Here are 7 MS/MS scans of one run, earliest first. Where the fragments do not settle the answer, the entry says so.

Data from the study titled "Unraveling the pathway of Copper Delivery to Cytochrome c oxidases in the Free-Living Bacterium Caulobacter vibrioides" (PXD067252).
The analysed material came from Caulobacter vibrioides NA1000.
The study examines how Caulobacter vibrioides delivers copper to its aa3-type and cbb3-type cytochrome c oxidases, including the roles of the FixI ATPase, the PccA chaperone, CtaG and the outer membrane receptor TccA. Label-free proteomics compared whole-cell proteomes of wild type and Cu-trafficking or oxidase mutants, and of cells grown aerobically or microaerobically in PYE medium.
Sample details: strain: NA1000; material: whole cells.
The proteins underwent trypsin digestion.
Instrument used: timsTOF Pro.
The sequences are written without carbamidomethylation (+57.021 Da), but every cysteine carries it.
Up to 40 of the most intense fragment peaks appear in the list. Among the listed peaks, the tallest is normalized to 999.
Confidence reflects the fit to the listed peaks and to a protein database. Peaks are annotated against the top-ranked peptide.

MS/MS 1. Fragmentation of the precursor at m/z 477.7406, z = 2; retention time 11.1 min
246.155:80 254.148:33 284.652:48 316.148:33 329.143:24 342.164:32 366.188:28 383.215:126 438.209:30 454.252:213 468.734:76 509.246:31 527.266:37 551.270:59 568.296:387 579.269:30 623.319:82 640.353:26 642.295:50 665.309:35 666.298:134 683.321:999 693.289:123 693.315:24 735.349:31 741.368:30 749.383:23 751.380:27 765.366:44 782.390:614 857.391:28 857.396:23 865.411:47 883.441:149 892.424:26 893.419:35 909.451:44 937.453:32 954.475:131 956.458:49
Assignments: 246.155 y2, 383.215 y3, 454.252 y4, 568.296 y5, 284.652 y5++, 683.321 y6, 342.164 y6++, 782.390 y7, 883.441 y8, 366.188 y3-NH3, 551.270 y5-NH3, 665.309 y6-H2O, 666.298 y6-NH3, 765.366 y7-NH3, 254.148 b3-H2O, 468.734 parent-H2O++, 954.475 parent, 316.148 internal TVD, 329.143 internal VDN
Candidate: ATVDNAHAR [99%]

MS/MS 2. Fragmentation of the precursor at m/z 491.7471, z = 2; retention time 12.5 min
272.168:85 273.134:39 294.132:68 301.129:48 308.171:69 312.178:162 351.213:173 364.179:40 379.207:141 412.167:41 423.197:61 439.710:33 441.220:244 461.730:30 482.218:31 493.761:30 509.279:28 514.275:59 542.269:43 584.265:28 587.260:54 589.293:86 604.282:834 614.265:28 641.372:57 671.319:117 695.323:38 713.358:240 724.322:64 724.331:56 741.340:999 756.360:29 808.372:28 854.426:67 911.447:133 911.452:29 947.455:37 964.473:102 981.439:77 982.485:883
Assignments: 312.178 y2, 441.220 y3, 604.282 y4, 741.340 y5, 854.426 y6, 911.447 y7, 379.207 b4, 542.269 b5, 671.319 b6, 808.372 b7, 587.260 y4-NH3, 294.132 y4-NH3++, 724.322 y5-NH3, 351.213 a4, 514.275 a5, 982.485 parent, 273.134 internal HY-CO, 301.129 internal HY, 308.171 internal GIH
Candidate: AGIHYEHR [99%]

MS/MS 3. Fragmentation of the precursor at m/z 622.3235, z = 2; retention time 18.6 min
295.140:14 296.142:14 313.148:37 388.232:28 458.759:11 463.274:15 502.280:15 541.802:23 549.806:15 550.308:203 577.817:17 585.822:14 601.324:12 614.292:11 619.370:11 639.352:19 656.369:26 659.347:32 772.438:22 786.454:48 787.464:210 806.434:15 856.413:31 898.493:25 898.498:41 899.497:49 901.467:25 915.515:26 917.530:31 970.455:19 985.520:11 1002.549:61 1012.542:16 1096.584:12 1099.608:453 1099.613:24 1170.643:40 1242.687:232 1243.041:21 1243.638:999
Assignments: 388.232 y3, 659.347 y6, 772.438 y7, 901.467 y8, 856.413 b8, 970.455 b9, 1243.638 parent
Candidate: ARDEIVGN(+0.98)NVR [55%]

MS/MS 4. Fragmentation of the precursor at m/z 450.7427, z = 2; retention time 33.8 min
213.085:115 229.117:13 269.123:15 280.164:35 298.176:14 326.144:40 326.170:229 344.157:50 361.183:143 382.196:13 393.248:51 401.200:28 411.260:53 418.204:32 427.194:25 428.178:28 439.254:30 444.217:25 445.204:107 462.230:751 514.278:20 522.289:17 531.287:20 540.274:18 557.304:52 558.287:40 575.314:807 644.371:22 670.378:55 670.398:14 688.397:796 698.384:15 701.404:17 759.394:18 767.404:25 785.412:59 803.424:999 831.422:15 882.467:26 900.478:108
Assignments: 361.183 y3, 462.230 y4, 575.314 y5, 688.397 y6, 803.424 y7, 213.085 b2, 326.170 b3, 439.254 b4, 344.157 y3-NH3, 444.217 y4-H2O, 445.204 y4-NH3, 557.304 y5-H2O, 558.287 y5-NH3, 785.412 y7-H2O, 522.289 b5-H2O, 298.176 a3, 411.260 a4, 900.478 parent, 229.117 internal DL, 401.200 internal LTGE
Candidate: PDLLTGER [99%]

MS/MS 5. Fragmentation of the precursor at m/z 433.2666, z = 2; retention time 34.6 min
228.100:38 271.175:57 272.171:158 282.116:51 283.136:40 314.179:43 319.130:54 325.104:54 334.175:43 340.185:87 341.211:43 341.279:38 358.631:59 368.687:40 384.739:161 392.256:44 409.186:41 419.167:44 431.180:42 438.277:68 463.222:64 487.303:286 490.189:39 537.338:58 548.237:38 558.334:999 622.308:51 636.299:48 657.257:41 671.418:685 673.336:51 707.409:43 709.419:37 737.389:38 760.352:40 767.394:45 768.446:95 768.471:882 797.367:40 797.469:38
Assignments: 487.303 y5, 558.334 y6, 671.418 y7, 768.471 y8, 384.739 y8++, 314.179 y3-NH3, 537.338 internal PLAGVV
Candidate: PPLAGVVGR [99%]

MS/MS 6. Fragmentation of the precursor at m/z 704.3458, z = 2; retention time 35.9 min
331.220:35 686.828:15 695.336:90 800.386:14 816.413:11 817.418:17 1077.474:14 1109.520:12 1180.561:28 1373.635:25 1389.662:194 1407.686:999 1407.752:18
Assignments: 331.220 y2, 817.418 y6, 1109.520 y8, 1180.561 y9, 1077.474 b9, 800.386 y6-NH3, 695.336 parent-H2O++, 1407.686 parent
Candidate: QVAYELEEDRR [90%]

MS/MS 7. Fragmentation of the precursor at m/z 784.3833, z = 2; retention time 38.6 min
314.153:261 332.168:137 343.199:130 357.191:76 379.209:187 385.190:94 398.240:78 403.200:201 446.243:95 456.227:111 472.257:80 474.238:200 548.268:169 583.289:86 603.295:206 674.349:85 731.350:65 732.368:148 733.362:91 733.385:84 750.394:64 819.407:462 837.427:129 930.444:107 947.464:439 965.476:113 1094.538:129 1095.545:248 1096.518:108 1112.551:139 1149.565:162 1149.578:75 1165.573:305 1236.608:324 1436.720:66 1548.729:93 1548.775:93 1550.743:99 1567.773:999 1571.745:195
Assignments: none made
Candidate: no reliable match